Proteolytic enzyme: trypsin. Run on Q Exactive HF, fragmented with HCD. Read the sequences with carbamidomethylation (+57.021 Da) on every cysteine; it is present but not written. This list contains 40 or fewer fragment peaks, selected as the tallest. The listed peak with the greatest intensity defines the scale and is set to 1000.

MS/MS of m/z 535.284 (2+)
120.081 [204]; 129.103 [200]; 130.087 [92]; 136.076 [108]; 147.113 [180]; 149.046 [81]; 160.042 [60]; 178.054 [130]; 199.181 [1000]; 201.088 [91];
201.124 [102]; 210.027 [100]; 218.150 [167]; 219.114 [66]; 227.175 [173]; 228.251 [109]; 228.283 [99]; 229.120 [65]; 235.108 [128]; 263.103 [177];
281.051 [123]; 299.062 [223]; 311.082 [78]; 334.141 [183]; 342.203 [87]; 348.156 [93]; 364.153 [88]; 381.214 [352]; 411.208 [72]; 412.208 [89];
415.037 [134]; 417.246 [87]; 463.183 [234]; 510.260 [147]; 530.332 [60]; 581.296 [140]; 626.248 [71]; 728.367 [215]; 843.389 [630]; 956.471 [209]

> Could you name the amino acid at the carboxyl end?
The residue is lysine (K).

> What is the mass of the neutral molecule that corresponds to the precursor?
A neutral mass of 1068.553 Da follows from (m/z − 1.00728) × 2.

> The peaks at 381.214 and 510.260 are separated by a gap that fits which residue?
With a residue mass of 129.043, glutamate (E) matches the gap of 129.046.

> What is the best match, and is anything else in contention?
LLDFAEYAK (very high, 99%)

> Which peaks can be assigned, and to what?
120.081 is imm(F); 129.103 is y1-H2O+; 130.087 is y1-NH3+; 136.076 is imm(Y); 147.113 is y1+; 199.181 is a2+; 201.088 is int AE; 201.124 is y2-NH3+; 218.150 is y2+; 219.114 is int FA; 227.175 is b2+; 229.120 is int LD; 235.108 is int YA; 263.103 is int DF; 334.141 is int DFA; 342.203 is b3+; 348.156 is int FAE; 364.153 is int AEY; 381.214 is y3+; 463.183 is int DFAE; 510.260 is y4+; 581.296 is y5+; 728.367 is y6+; 843.389 is y7+; 956.471 is y8+